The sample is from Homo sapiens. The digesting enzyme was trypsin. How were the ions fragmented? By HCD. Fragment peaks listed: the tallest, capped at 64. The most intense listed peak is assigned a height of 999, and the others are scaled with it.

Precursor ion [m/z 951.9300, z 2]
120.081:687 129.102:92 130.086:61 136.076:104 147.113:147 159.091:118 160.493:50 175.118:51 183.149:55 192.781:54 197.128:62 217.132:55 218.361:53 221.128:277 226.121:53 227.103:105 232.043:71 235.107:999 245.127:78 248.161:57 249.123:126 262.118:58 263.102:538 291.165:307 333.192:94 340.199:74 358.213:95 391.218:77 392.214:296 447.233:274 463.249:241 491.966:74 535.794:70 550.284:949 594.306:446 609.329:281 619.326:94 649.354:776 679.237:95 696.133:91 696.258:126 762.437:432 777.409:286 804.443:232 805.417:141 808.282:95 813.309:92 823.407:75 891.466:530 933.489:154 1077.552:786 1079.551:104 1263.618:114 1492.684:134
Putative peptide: DFFDNGEWEIVSATGSK isolated at M+1
Estimated probability: 90%
PTMs: none; Theoretical neutral mass: 1900.8479 Da; Intensity explained: 65%; Protein: Neuronal acetylcholine receptor subunit alpha-5 (CHRNA5, P30532); Location: 211-227; Organism: Homo sapiens; Neutral mass: 1901.845 Da (M+1 peak); Stretches of unproven order: D1-F2, D4-N5, G15-S16
Ion assignments:
a2 235.107
y6 550.284
y10 1077.552
y7 649.354
imm. F 120.081
b2 263.102
y9 891.466
y8 762.437
y3 291.165
y4 392.214
y5 463.249
y1 147.113
y14 1492.684
b6 696.258
imm. W 159.091
y12 1263.618
b6-17 679.237
b7-17 808.282
y1-18 129.102
y1-17 130.086